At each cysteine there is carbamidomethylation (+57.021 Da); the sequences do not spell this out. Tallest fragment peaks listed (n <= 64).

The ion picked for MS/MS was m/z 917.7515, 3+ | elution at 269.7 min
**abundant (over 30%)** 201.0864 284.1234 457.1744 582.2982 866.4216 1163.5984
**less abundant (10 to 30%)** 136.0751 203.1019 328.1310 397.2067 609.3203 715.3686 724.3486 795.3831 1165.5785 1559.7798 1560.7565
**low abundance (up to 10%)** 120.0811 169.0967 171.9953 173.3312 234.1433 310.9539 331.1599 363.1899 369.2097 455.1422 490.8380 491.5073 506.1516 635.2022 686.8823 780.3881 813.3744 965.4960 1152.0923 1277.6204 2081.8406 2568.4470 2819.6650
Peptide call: CIAEVEN[Deamidated]DEMPADLPSLAADFVESK
Estimated confidence: 0.85
Modified residues: deamidation on N7; Chemical formula: C117H183N27O45S2; Bond coverage: 8 of 24; Source protein: Albumin (ALB, P02768); Neutral mass: 2750.233 Da; Residues the ladder does not order: C1-M10, P11-L14, P15-L17, F21-V22, S24-K25
Annotated peaks: imm. F (120.08), y2 (234.14), PAD internal (284.12), y3 (363.19), PSLA internal (369.21), PADL internal (397.21), y11(2+) (582.30), y5 (609.32), y6 (724.35), y7 (795.38), y8 (866.42), y11 (1163.60), y15 (1559.78)

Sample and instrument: The origin of the sample is Homo sapiens. Fragmentation was done with HCD.